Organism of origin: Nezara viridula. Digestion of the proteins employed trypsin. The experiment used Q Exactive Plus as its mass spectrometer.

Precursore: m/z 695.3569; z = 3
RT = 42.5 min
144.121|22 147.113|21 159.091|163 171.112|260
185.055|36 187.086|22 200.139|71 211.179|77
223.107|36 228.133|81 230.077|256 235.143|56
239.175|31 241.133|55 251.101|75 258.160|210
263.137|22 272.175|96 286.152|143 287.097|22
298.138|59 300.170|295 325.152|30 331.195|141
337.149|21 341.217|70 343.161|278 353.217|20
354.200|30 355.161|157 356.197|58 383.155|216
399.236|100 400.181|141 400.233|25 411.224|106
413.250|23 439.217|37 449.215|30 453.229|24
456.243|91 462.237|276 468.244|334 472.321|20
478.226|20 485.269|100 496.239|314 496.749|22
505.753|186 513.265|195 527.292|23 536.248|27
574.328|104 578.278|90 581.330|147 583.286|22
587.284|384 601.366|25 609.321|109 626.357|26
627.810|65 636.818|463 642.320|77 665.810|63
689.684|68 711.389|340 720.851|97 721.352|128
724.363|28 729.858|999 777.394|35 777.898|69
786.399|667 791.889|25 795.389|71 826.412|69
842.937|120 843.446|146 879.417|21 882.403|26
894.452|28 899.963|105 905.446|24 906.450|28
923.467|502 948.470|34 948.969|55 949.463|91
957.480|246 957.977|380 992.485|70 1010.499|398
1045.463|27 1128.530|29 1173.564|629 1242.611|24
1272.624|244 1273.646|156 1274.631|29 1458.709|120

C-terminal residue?
The residue is lysine (K).

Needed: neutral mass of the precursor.
Neutral mass: 2083.049 Da; formula: (m/z − 1.00728) × 3.

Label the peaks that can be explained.
y1 +K at 147.113, y3 +PS at 331.195, y5 +SR at 574.328, y6 +H at 711.389, y6²⁺ at 356.197, y7 +D at 826.412, y8 +P at 923.467, y8²⁺ at 462.237, y9 +S at 1010.499, y9²⁺ at 505.753, y10 +Y at 1173.564, y10²⁺ at 587.284, y11 +V at 1272.624, y11²⁺ at 636.818, y12 +W at 1458.709, y12²⁺ at 729.858, y13²⁺ +L at 786.399, y14²⁺ +L at 842.937, y15²⁺ +N at 899.963, y16²⁺ +D at 957.480, b2 +GL at 171.112, b4 +DN at 400.181, b5 +L at 513.265, y8-H2O²⁺ at 453.229, y9-H2O at 992.485, y9-H2O²⁺ at 496.749, y10-H2O²⁺ at 578.278, y11-H2O²⁺ at 627.810, y12-H2O²⁺ at 720.851, y13-H2O²⁺ at 777.394, y16-H2O²⁺ at 948.470, y16-NH3²⁺ at 948.969, b4-NH3 at 383.155, b5-NH3 at 496.239, b6-NH3 at 609.321, a5 at 485.269, precursor-NH3³⁺ at 689.684, NL-CO internal at 200.139, YS-CO internal at 223.107, NL internal at 228.133, DN internal at 230.077, VY-CO internal at 235.143, YS internal at 251.101, WV-CO internal at 258.160, VY internal at 263.137, LW-CO internal at 272.175, WV internal at 286.152, LW internal at 300.170, NLL internal at 341.217, LDN internal at 343.161, LWV internal at 399.236, LLW internal at 413.250, WVY internal at 449.215, LDNL internal at 456.243, NLLW internal at 527.292, WVYS internal at 536.248, immonium W at 159.091, y12-H2O²⁺+i at 721.352, y16-NH3²⁺+i at 949.463, y16²⁺+i at 957.977

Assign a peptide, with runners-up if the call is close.
  GLDNLLWVYSPDHSRPSK (0.99)

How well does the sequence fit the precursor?
The mass error is +0.1 ppm, as the calculated m/z is 695.3568.

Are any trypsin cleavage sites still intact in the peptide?
None present.

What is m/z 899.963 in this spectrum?
m/z 899.963: y15²⁺, the last 15 residues (NLLWVYSPDHSRPSK), charge 2+.